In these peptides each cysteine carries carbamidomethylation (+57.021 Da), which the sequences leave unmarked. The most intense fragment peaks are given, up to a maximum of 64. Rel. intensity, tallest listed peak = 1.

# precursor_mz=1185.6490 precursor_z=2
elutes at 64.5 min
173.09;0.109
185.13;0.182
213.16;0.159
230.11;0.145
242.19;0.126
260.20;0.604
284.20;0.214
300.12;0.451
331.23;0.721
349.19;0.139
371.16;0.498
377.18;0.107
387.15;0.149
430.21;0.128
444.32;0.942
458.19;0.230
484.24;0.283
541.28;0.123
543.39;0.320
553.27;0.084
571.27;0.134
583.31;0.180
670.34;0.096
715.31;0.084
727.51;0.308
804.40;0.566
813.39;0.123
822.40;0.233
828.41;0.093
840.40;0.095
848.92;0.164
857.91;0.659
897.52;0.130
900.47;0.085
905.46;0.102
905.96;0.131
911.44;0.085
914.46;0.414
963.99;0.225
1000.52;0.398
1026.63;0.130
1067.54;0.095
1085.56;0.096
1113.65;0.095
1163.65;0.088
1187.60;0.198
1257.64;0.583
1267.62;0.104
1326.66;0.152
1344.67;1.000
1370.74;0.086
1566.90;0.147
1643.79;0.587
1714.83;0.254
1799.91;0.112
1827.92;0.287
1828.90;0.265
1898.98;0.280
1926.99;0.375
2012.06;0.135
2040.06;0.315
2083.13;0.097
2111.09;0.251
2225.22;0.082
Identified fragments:
173.09 b2
185.13 internal AL
213.16 internal LV
230.11 b3
242.19 y2-H2O
260.20 y2
284.20 internal ALV
300.12 internal PSD
331.23 y3
349.19 a4
371.16 internal PSDA
377.18 b4
387.15 internal SPSD
430.21 b5-H2O
444.32 y4
484.24 internal PSDAL
543.39 y5
583.31 internal PSDALV
727.51 y7
804.40 b8
813.39 b16-H2O++
822.40 b16++
848.92 b17-H2O++
857.91 b17++
897.52 y17++
905.46 b18-H2O++
905.96 b18-H2O++ isotope
914.46 b18++
963.99 b19++
1000.52 b10
1026.63 y10
1113.65 y11
1257.64 b12
1326.66 b13-H2O
1344.67 b13
1566.90 y15
1643.79 b16
1714.83 b17
1799.91 a18
1827.92 b18
1898.98 a19
1926.99 b19
2012.06 a20
2040.06 b20
2111.09 b21
Assignment: TAGFAEARPVWASPSDALVLALK (0.99)
Molecular formula: C109H172N28O31
Precursor mass error: +3.8 ppm
Observed mass: 2369.283 Da

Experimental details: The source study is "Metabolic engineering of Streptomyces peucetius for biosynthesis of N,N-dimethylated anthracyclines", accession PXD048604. The biological source of the sample is Streptomyces peucetius subsp. caesius. The digestion used trypsin. Mass spectrometer: Q Exactive HF. Fragmentation method: HCD.